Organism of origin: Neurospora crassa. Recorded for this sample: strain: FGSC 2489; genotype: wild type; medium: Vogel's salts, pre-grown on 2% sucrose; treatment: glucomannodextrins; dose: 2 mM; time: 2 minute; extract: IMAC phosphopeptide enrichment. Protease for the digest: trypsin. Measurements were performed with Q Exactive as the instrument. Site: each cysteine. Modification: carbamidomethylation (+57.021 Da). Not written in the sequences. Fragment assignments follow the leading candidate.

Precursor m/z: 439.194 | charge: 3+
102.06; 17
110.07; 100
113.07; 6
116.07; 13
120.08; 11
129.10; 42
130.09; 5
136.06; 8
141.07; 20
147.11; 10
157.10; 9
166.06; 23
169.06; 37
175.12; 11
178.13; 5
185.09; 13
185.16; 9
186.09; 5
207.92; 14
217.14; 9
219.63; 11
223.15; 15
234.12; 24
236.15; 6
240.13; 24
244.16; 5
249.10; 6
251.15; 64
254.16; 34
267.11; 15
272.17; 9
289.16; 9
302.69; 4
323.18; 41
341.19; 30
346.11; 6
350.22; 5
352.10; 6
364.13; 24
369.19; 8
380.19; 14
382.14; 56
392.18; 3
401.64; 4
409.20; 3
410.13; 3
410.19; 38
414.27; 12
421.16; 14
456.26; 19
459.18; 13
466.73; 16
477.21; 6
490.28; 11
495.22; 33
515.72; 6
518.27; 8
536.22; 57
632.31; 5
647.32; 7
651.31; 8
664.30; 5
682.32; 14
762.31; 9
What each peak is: 102.06 -> a1 | 110.07 -> imm. H | 116.07 -> y1 | 129.10 -> int(GV-CO) | 157.10 -> int(GV) | 169.06 -> b2-H2O | 185.09 -> y2-H3PO4 | 219.63 -> y4-H3PO4^2 | 223.15 -> int(LH-CO) | 249.10 -> int(HE-H2O) | 251.15 -> int(LH) | 254.16 -> int(PR) | 267.11 -> int(HE) | 341.19 -> y3-H3PO4 | 350.22 -> int(VLH) | 369.19 -> int(DPR) | 380.19 -> int(LHE) | 382.14 -> y6-NH3^2 | 410.19 -> y7-H3PO4^2 | 421.16 -> y3-H2O | 459.18 -> y7^2 | 466.73 -> y8-H3PO4^2 | 495.22 -> int(LHED) | 515.72 -> y8^2 | 518.27 -> b5-H2O | 536.22 -> y4 | 647.32 -> b6-H2O | 682.32 -> y6-H3PO4
Plausible peptides: {"EGVLHEDPRS[Phospho]P": "secure, 99%"}
Elemental formula: C52H83N16O22P | Theoretical neutral mass: 1314.5605 Da | Matched intensity: 64% | Cleavages seen: 4 of 10 | Order not shown by the fragments: E1-V3, H5-D7, P8-S10